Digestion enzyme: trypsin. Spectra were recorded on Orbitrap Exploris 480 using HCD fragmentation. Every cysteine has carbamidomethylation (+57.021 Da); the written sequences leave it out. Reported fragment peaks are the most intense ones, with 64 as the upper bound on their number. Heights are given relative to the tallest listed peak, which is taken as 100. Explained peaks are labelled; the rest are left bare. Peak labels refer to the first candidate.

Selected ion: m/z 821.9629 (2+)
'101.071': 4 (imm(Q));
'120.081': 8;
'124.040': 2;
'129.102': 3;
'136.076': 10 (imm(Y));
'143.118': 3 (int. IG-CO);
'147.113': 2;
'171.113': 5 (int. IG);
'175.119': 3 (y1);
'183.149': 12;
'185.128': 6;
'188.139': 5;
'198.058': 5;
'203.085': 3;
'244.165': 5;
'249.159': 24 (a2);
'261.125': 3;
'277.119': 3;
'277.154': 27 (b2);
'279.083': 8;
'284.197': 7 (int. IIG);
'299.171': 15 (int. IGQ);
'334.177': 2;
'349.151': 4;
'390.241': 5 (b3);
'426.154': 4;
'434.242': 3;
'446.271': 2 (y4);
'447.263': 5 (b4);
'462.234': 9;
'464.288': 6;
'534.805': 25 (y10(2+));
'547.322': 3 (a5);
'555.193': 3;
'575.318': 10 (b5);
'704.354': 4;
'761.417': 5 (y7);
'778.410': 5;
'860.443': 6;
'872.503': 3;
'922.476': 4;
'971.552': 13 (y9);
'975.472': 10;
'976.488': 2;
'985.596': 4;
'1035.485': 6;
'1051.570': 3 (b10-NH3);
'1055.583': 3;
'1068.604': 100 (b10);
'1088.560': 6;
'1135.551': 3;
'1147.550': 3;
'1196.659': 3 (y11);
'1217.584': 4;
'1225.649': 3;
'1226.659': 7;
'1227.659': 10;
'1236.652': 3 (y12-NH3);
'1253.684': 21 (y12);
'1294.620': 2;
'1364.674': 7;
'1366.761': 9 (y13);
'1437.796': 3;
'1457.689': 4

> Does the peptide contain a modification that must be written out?
None to report.

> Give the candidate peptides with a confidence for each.
YIIGQPPLSVETLGR
Conf.: 0.99

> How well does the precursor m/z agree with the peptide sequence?
Expected m/z 821.9618; deviation +1.4 ppm.

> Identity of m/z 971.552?
The annotation at m/z 971.552 is y9, which stands for the last 9 residues (PLSVETLGR), charge 1+.